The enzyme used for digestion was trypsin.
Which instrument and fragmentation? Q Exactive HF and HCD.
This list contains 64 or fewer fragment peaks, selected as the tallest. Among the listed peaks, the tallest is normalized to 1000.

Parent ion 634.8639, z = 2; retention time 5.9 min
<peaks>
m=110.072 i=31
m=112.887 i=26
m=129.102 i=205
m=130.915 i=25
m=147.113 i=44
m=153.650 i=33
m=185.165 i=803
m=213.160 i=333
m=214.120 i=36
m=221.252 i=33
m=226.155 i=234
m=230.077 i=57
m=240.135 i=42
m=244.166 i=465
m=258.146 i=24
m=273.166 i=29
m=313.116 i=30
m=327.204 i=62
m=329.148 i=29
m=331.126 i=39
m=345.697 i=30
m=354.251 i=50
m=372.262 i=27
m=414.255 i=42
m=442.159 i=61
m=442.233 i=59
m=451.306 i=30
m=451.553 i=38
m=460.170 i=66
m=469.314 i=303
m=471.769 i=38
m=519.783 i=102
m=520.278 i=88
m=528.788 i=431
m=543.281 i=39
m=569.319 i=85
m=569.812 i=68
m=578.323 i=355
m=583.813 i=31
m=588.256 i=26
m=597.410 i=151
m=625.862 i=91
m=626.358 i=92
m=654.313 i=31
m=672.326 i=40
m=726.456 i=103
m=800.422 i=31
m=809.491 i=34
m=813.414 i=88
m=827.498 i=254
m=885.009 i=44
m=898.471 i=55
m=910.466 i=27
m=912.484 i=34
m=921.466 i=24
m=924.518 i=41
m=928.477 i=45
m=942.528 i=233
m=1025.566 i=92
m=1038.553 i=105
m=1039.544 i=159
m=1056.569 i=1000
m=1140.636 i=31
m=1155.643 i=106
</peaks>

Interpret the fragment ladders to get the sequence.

The precursor at m/z 634.8639, charge 2+, has a neutral mass of 1267.713 Da.

The y-ion series, read from the C-terminus, with a start of 19.018 (water plus a proton):
y1 147.113: +128.095 = K
y2 244.166: +97.053 = P
y3 372.262: +128.096 = K
y4 469.314: +97.052 = P
y5 597.410: +128.096 = K
y6 726.456: +129.046 = E
y7 827.498: +101.042 = T
y8 942.528: +115.030 = D
y9 1056.569: +114.041 = N
y10 1155.643: +99.074 = V
Step from the last y ion to MH+: 113.08 = L/I

The b ladder begins at 1.007 (a proton) and is read from the N-terminus:
b2 213.160: +212.153 = a gap that may be L/I + V (this step gives no order)
b3 327.204: +114.044 = N
b4 442.233: +115.029 = D
b5 543.281: +101.048 = T
b6 672.326: +129.045 = E
b7 800.422: +128.096 = K
b9 1025.566: +225.144 = a gap that may be K + P (this step gives no order)
MH+ minus water minus the last b ion: 225.14 = a gap that may be K + P (this step gives no order)

The peptide matched here is IVNDTEKPKPK; its mass is calculated as 1267.714 Da. The mass differences alone cannot distinguish L from I.

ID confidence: 0.99
Assignments: [(147.113, "y1"), (244.166, "y2"), (372.262, "y3"), (469.314, "y4"), (597.410, "y5"), (726.456, "y6"), (827.498, "y7"), (414.255, "y7^2"), (942.528, "y8"), (471.769, "y8^2"), (1056.569, "y9"), (528.788, "y9^2"), (1155.643, "y10"), (578.323, "y10^2"), (213.160, "b2"), (327.204, "b3"), (442.233, "b4"), (543.281, "b5"), (672.326, "b6"), (800.422, "b7"), (1025.566, "b9"), (129.102, "y1-18"), (226.155, "y2-18"), (354.251, "y3-18"), (451.306, "y4-18"), (809.491, "y7-18"), (924.518, "y8-18"), (1038.553, "y9-18"), (1039.544, "y9-17"), (519.783, "y9-18^2"), (520.278, "y9-17^2"), (569.319, "y10-18^2"), (569.812, "y10-17^2"), (654.313, "b6-18"), (185.165, "a2"), (625.862, "prec-18^2"), (626.358, "prec-17^2"), (214.120, "internal VN"), (230.077, "internal ND"), (240.135, "internal EK-18"), (258.146, "internal EK"), (313.116, "internal NDT-18"), (329.148, "internal VND"), (331.126, "internal NDT"), (460.170, "internal NDTE")]